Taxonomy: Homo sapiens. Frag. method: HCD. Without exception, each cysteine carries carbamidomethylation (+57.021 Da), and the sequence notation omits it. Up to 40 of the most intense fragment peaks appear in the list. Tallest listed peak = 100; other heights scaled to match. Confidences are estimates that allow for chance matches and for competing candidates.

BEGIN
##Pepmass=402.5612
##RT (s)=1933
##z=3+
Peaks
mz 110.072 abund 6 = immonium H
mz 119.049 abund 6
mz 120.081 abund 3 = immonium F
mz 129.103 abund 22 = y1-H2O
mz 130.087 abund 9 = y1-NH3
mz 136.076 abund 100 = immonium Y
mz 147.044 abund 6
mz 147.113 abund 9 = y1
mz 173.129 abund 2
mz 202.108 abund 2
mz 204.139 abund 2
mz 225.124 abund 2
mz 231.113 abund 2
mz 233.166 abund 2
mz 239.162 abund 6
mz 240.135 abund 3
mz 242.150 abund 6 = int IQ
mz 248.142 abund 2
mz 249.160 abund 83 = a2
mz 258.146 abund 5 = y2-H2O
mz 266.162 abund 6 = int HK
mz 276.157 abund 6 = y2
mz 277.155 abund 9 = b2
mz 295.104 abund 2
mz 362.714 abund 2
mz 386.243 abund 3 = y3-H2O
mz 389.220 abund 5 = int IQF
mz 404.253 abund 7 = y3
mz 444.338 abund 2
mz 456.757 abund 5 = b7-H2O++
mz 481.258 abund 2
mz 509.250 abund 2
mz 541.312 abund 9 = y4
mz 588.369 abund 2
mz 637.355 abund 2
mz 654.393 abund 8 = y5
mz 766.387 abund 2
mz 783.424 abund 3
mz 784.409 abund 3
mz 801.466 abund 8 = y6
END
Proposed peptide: YIQFLHKEK
Match probability: 0.99
Chemical formula: C58H88N14O14; Precursor error: +1.1 ppm; Cleavages seen: 7 of 8; Organism: Homo sapiens; Precursor neutral mass: 1204.662 Da; Order not shown by the fragments: Y1-I2